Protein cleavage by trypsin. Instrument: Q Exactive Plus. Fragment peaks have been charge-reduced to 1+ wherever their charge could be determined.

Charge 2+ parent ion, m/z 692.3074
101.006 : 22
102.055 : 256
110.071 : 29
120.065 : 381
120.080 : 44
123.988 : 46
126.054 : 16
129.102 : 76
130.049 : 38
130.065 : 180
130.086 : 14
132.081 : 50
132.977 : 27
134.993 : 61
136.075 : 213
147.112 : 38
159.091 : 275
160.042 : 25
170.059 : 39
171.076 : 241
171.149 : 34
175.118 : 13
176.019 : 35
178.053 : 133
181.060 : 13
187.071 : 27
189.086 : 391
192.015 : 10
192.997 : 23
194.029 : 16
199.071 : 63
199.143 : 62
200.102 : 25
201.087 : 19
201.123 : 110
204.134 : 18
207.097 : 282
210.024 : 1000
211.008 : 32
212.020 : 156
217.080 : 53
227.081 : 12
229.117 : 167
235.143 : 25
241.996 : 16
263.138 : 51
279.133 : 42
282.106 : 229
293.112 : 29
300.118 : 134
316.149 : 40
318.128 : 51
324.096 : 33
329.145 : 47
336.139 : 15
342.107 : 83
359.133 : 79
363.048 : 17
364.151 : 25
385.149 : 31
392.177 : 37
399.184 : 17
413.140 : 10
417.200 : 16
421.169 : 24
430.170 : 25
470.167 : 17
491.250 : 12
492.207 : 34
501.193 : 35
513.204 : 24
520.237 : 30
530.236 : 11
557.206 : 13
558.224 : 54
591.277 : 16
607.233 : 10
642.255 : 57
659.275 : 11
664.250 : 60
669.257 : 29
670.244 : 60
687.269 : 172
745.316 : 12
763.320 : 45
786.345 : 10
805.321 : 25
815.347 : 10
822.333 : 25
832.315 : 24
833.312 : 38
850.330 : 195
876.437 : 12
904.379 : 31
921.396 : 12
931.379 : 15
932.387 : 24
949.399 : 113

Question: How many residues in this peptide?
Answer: The peptide is 13 residues long.

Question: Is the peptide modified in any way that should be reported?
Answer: No, there is none to report.

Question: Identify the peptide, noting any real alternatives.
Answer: {"WGDAGAEYVVEST": "99%"}

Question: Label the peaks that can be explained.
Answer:
* 102.055 = y(1)-H2O
* 120.065 = y(1)
* 136.075 = immonium Y
* 159.091 = immonium W
* 189.086 = y(2)-H2O
* 200.102 = AGA internal
* 207.097 = y(2)
* 316.149 = VES internal
* 318.128 = y(3)-H2O
* 329.145 = AGAE internal
* 336.139 = y(3)
* 359.133 = b(3)
* 364.151 = AEY internal
* 392.177 = EYV internal
* 417.200 = y(4)-H2O
* 421.169 = GAEY internal
* 430.170 = b(4)
* 491.250 = EYVV internal
* 530.236 = a(6)
* 558.224 = b(6)
* 659.275 = a(7)
* 669.257 = b(7)-H2O
* 687.269 = b(7)
* 822.333 = a(8)
* 832.315 = b(8)-H2O
* 850.330 = b(8)
* 949.399 = b(9)

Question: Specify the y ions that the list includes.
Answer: y1, y2 and y3.